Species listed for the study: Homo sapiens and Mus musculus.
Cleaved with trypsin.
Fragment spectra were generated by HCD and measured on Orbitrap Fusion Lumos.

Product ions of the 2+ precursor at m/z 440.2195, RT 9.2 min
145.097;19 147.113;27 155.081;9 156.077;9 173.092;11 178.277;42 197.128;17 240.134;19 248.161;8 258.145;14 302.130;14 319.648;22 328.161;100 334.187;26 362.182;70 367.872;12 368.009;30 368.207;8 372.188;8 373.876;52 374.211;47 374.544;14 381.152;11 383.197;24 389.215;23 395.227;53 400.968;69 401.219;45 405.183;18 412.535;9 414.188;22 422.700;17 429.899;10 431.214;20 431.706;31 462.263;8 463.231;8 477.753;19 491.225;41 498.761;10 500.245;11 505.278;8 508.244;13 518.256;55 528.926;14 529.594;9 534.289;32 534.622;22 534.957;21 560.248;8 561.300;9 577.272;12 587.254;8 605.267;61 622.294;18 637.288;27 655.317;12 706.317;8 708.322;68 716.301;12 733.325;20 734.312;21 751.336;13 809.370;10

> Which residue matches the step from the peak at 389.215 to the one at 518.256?
Spacing 129.041 -> glutamate (E), residue mass 129.043.

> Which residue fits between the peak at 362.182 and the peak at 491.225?
The residue matching the gap of 129.043 is glutamate (E), residue mass 129.043.

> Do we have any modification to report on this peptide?
Yes: cyclisation to pyroglutamate on the N-terminus.

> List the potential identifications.
(pyro)-QLHENQK [99%]

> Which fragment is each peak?
147.113 (y1), 389.215 (y3), 518.256 (y4), 655.317 (y5), 328.161 (y5²⁺), 362.182 (b3), 491.225 (b4), 605.267 (b5), 733.325 (b6), 258.145 (y2-NH3), 372.188 (y3-NH3), 500.245 (y4-H2O), 319.648 (y5-NH3²⁺), 587.254 (b5-H2O), 716.301 (b6-NH3), 197.128 (a2), 334.187 (a3), 463.231 (a4), 577.272 (a5), 431.214 (parent-H2O²⁺), 431.706 (parent-NH3²⁺), 381.152 (internal-HEN)
Likely interfering peptide: ATAEEMTK, 2+, precursor 440.71. Ions: 173.092 (b2), 248.161 (y2), 508.244 (y4), 637.288 (y5), 708.322 (y6), 809.370 (y7)